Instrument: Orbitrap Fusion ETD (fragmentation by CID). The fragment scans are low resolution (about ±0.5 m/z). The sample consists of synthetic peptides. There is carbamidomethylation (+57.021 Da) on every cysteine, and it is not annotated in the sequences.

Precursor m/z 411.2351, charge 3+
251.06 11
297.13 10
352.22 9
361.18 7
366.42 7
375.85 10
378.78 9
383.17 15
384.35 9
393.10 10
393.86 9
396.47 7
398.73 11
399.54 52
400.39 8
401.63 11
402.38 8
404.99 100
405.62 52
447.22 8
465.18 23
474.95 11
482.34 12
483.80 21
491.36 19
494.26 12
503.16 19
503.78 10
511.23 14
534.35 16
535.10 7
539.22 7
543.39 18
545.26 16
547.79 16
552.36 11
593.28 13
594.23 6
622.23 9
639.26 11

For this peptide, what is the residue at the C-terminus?
Lysine (K).

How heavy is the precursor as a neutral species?
In daltons, 1230.683, from (m/z − 1.00728) × 3.

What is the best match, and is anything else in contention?
HLTLQQQVHK - 0.99

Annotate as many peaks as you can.
b_2 = 251.06 | b_5++ = 297.13 | b_3 or b_6-H2O++ = 352.22 | b_6++ = 361.18 | y_3 = 383.17 | precursor-H2O+++ = 404.99 | b_4-H2O = 447.22 | b_4 = 465.18 | b_8++ = 474.95 | y_8++ = 491.36 | y_4 = 511.23 | b_9++ = 543.39 | y_9++ = 547.79 | b_5 = 593.28 | b_5 isotope = 594.23 | y_5 = 639.26

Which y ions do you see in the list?
y3, y4, y5, y8 and y9.

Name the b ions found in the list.
b2, b4, b5, b6, b8 and b9.